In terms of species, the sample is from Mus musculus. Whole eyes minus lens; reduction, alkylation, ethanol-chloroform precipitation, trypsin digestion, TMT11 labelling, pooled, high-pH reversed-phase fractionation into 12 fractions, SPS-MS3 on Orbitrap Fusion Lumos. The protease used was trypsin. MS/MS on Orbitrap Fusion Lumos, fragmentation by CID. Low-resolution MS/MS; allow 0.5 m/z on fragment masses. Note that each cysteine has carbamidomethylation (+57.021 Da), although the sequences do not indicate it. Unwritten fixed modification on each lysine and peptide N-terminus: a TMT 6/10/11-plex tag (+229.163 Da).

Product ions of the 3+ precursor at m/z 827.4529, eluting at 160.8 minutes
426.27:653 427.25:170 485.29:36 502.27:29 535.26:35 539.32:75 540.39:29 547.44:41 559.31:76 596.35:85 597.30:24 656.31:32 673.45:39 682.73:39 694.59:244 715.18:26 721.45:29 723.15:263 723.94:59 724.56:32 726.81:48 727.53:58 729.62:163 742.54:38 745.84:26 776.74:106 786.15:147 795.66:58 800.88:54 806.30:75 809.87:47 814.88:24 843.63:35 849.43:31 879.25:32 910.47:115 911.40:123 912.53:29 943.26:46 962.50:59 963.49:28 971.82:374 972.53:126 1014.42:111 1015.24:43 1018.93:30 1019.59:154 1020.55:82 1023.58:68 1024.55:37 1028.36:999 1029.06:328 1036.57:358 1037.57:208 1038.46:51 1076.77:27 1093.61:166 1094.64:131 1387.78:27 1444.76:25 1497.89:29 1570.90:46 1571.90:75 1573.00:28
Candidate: GSQGPP[Oxidation]GPIGPPGLIGEQGIPGPR [favoured]
Precursor neutral mass: 2479.337 Da
Labelled peaks: 426.27: y4; 427.25: y4 isotope; 485.29: b3-NH3; 502.27: b3; 539.32: y5; 540.39: y5 isotope; 559.31: b4; 596.35: y6; 656.31: b5; 694.59: y14^2+; 723.15: y15^2+; 724.56: y7; 729.62: b14^2+; 786.15: b15^2+; 910.47: y9; 962.50: b19-H2O^2+; 971.82: b19^2+; 1023.58: y10; 1024.55: y10 isotope; 1028.36: b20^2+; 1036.57: b9; 1037.57: b9 isotope; 1076.77: b21^2+; 1093.61: b10; 1094.64: b10 isotope; 1387.78: y14; 1444.76: y15; 1570.90: b15